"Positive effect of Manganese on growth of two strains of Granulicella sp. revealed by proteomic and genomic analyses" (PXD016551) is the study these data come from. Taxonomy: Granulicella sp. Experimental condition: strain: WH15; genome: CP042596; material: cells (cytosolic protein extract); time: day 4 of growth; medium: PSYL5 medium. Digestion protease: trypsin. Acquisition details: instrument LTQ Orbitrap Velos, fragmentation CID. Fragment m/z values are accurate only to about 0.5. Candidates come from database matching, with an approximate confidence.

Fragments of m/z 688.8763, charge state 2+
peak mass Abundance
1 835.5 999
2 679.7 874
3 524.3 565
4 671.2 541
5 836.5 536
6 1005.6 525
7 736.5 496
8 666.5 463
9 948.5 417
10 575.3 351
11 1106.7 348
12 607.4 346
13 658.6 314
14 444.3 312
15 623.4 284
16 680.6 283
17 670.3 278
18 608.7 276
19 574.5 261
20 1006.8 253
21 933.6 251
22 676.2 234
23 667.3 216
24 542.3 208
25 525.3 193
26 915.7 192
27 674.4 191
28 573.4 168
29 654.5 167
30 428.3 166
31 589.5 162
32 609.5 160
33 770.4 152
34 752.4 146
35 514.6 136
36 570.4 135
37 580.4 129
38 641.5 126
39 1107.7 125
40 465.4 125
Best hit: AAGATGIVEYPLSK
Conf.: 99%
Mods: none; Monoisotopic mass: 1375.7347 Da; Matched intensity: 54%
Fragment annotation:
| m/z | ion |
|---|---|
| 444.3 | y4 |
| 542.3 | b7 |
| 589.5 | y11^2 or y5-H2O |
| 607.4 | y5 |
| 623.4 | b8-H2O |
| 641.5 | b8 |
| 679.7 | precursor-H2O^2 |
| 736.5 | y6 |
| 752.4 | b9-H2O |
| 770.4 | b9 |
| 835.5 | y7 |
| 836.5 | y7+i |
| 933.6 | b10 |
| 948.5 | y8 |
| 1005.6 | y9 |
| 1006.8 | y9+i |
| 1106.7 | y10 |
| 1107.7 | y10+i |